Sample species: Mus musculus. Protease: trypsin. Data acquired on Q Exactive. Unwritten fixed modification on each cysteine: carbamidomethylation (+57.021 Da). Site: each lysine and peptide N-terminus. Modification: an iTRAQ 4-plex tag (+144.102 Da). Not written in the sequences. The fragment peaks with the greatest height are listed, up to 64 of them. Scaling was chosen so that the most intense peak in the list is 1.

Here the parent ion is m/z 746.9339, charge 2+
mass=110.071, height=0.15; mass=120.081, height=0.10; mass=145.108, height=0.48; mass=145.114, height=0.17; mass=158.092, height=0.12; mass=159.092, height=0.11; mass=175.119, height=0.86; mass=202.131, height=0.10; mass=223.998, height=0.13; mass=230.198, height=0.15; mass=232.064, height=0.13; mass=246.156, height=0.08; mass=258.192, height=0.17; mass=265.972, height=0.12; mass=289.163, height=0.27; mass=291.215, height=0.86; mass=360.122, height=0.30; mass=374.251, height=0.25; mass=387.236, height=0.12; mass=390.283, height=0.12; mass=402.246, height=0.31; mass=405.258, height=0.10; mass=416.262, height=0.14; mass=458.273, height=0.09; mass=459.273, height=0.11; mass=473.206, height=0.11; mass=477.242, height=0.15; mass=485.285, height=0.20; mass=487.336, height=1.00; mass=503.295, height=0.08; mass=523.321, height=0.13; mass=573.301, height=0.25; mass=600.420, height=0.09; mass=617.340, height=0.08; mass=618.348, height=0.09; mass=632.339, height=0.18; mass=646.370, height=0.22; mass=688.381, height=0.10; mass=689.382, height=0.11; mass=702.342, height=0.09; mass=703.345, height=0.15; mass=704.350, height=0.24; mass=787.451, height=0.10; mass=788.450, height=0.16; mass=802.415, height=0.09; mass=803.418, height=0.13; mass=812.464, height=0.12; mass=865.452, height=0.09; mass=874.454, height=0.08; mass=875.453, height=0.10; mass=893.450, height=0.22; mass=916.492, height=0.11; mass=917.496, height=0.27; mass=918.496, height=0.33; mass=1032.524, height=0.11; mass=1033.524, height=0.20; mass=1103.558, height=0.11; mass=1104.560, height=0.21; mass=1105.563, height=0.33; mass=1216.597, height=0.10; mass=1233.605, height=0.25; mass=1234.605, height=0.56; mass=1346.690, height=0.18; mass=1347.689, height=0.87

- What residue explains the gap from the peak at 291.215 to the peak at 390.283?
  Subtraction gives 99.068, which matches the residue mass of valine (V) (99.068).

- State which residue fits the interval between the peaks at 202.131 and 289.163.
  Peak-to-peak difference 87.032; matches serine (S), residue mass 87.032.

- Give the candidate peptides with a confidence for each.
  GSITENFIPVK (prob. 99%)

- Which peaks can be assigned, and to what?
  imm. F 120.081, whole tag 145.108, b1 202.131, b2 289.163, y1 291.215, y5^2 374.251, y2 390.283, b3 402.246, b4-H2O 485.285, y3 487.336, b4 503.295, y4 600.420, b5 632.339, y10^2 646.370, a7 865.452, b7 893.450

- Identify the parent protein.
  Calcium-binding and spermatid-specific protein 1 (Cabs1, Q8C633), residues 107 to 117.

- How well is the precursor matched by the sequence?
  Using the theoretical m/z of 746.9343, one obtains an error of -0.5 ppm.

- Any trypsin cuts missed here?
  None.

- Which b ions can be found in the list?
  b1, b2, b3, b4, b5 and b7.